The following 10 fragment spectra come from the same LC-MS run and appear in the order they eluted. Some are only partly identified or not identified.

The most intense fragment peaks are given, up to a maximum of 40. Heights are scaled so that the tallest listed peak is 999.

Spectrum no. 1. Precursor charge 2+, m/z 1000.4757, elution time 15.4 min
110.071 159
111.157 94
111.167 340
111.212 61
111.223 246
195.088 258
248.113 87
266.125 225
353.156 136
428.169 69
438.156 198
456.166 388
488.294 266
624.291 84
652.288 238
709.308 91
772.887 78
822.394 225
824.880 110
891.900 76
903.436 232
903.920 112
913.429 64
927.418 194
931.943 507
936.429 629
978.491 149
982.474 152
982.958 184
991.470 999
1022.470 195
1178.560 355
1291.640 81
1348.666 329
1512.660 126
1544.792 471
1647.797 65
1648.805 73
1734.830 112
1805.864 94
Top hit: HEEELLQGSMDQSLIDR, probability 0.60; or another sequence or form, probability 0.40
What each peak is: imm H 110.071; b16++ 913.429; y16++ 931.943; b8 936.429; prec-H2O++ 991.470

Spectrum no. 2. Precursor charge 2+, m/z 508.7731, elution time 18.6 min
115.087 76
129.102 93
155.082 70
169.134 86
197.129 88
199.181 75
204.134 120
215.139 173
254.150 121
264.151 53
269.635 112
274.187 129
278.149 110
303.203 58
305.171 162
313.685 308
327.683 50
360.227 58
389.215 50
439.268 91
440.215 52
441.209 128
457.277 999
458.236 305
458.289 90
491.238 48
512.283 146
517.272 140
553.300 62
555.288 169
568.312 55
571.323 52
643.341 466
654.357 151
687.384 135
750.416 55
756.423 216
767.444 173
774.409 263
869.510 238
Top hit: ELSGIQDVR, probability 0.90
What each peak is: a2 215.139; y2 274.187; y3 389.215; y4 517.272; y6 687.384; y7 774.409
Likely also present: TKNNPVLIGEPGVGK (3+, m/z 508.29): y2 204.134; y3 303.203; y4 360.227; y5 457.277; b4 458.236; b5 555.288; y7 643.341; b6 654.357; y8 756.423; b7 767.444; y9 869.510

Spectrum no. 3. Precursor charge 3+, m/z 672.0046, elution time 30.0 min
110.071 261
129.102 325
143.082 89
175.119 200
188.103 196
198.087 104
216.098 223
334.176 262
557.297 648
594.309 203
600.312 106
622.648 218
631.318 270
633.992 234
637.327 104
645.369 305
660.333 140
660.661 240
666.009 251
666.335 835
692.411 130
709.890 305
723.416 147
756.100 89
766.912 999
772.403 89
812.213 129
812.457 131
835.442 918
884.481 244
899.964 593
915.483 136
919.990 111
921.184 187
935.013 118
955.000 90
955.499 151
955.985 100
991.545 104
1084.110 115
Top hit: NTEHNEAAALRDYLLQR, probability 0.90
What each peak is: imm H 110.071; int. AA 143.082; y1 175.119; a2 188.103; b2-H2O 198.087; b2 216.098; y14+++ 557.297; y15+++ 600.312; y16+++ 633.992; y11++ 645.369; prec-H2O+++ 666.009; prec-NH3+++ 666.335; y5 692.411; y12++ 709.890; y13++ 766.912; y14++ 835.442; y15++ 899.964

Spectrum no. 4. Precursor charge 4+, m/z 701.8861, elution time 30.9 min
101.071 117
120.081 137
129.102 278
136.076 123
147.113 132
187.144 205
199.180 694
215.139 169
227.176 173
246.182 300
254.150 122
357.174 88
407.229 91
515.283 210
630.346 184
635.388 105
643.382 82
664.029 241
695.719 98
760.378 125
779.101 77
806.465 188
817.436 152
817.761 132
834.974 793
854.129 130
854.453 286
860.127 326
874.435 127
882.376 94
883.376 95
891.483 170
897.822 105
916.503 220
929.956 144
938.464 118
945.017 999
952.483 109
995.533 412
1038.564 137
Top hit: IIQDLQAKIDGNKESLFTFKPGDVK, probability 0.90
What each peak is: imm Q 101.071; imm F 120.081; y1-H2O 129.102; y1 147.113; a2 199.180; b2 227.176; y2 246.182; y5 515.283; y6 643.382; y21+++ 779.101; y22+++ 817.436; y23+++ 860.127; y8 891.483; y24+++ 897.822; y9 1038.564

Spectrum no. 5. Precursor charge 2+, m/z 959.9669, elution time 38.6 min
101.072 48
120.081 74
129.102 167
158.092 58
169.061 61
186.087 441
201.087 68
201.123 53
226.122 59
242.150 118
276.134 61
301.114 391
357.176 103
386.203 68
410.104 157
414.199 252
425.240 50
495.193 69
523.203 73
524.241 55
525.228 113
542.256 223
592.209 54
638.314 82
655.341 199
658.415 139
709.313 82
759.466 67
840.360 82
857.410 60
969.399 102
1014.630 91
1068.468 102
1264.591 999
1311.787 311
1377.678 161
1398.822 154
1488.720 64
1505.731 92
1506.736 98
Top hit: NADIQLPVVEMSVDSACK, probability 0.99
What each peak is: imm Q 101.072; y1-H2O 129.102; a2 158.092; b2-NH3 169.061; b2 186.087; int. IQ 242.150; b3 301.114; int. DIQ 357.176; a4 386.203; b4 414.199; int. PVVE 425.240; b5-H2O 524.241; b5-NH3 525.228; b5 542.256; b6-NH3 638.314; b6 655.341; y7 709.313; y8 840.360; y9 969.399; y10 1068.468; y12 1264.591; y13 1377.678; y14-NH3 1488.720; y14 1505.731; y14 isotope 1506.736

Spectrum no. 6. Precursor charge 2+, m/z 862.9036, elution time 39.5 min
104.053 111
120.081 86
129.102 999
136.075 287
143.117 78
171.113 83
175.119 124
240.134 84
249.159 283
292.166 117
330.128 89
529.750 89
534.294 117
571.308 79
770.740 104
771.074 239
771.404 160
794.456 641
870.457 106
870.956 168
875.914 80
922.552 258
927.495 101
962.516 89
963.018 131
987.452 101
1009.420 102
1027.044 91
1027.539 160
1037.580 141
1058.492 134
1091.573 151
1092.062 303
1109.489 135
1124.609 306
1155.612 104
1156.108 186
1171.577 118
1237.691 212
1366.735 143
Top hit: SMPSREEAVALMAEGF, probability 0.60; or another sequence or form, probability 0.40
What each peak is: imm M 104.053; imm F 120.081; b10++ 529.750; b9 987.452; b10 1058.492; b11 1171.577
Likely also present: LYKEEAIMELELSDKPFVLYR (3+, m/z 862.80): y1 175.119; b4 534.294; y6 794.456; y7 922.552; y8 1037.580; y9 1124.609; y10 1237.691; y11 1366.735

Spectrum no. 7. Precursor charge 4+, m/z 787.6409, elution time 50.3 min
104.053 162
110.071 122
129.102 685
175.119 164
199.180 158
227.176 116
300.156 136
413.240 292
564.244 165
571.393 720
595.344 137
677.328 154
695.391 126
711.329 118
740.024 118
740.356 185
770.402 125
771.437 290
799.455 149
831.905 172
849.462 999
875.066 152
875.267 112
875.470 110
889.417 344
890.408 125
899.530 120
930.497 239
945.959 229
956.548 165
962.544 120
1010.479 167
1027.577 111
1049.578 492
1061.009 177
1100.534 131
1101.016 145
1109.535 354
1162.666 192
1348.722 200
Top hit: LKIELDSMPTEIDQIEREAMQLEMER, probability 0.90
What each peak is: imm M 104.053; y1 175.119; y4 564.244; y5 677.328; b6-NH3 695.391; y11++ 711.329; y18+++ 740.024; y18+++ isotope 740.356; b7 799.455; y13++ 831.905; y14++ 889.417; b8 930.497; y15++ 945.959; y16++ 1010.479; y17++ 1061.009; y18-H2O++ 1100.534; y18-NH3++ 1101.016; y18++ 1109.535

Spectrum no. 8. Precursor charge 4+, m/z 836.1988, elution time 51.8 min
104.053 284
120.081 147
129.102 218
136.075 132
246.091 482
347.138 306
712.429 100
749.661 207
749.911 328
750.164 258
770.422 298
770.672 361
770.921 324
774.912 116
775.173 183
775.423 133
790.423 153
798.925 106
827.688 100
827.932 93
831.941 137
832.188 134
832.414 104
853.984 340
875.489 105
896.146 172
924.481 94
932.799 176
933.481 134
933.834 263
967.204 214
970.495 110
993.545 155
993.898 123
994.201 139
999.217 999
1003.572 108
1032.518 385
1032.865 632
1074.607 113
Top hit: MNTPVLNDNLRAATEALCNLLAKEDKVVASK, probability 0.60; or another sequence or form, probability 0.40
What each peak is: imm M 104.053; y1-H2O 129.102; b2 246.091; b3 347.138; y28++++ 749.661; y28++++ isotope 749.911; y28++++ 2nd isotope 750.164; prec-NH3++++ 831.941; prec-NH3++++ isotope 832.188; y8 875.489; y25+++ 896.146; y26+++ 933.834; y19-NH3++ 993.545; y28+++ 999.217; y9 1003.572; y10 1074.607

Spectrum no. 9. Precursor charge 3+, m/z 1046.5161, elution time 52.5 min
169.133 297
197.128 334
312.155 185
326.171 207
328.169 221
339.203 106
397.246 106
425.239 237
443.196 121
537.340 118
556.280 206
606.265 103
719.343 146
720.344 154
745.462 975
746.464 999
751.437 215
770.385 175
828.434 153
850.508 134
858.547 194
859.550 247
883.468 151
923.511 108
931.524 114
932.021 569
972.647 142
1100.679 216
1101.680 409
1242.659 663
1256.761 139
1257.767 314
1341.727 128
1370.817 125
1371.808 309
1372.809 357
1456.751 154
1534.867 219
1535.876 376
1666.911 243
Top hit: YLEMAEGYITKLALDEDGEIIGYEFVR, probability 0.60; or another sequence or form, probability 0.40
What each peak is: y6 770.385; y7 883.468
Likely also present: IDPVMYNGVEIIPLQFLK (2+, m/z 1045.08): b3 326.171; b4 425.239; b5 556.280; b6 719.343; y6 745.462; y7 858.547; y9 1100.679; y11 1256.761

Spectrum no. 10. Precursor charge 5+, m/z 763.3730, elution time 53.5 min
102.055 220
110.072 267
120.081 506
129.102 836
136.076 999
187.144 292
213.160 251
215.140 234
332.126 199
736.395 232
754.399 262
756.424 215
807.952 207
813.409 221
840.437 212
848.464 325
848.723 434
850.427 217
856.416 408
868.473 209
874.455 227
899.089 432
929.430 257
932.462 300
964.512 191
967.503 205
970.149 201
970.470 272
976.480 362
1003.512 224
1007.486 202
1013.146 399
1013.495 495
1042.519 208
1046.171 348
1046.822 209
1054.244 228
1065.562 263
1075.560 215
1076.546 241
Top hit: LTDSFLVENVEEGCAHAIHNAEVMKVGEDVMANLK, probability 0.60; or another sequence or form, probability 0.40
What each peak is: imm E 102.055; imm H 110.072; imm F 120.081; y1-H2O 129.102; a2 187.144; b2 215.140; y16++ 874.455; y25+++ 899.089; y9 976.480; y28+++ 1013.146; y29+++ 1046.171; b29+++ 1046.822; y10 1075.560

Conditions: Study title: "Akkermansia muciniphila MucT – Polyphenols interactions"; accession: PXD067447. Sample organism: Akkermansia muciniphila ATCC BAA-835. The sample: strain: MucT (ATCC BAA-835); material: cells; medium: basal medium; treatment: vehicle control; time: 21 h. The enzyme used for digestion was trypsin. Instrument: Orbitrap Exploris 480; fragmentation: HCD.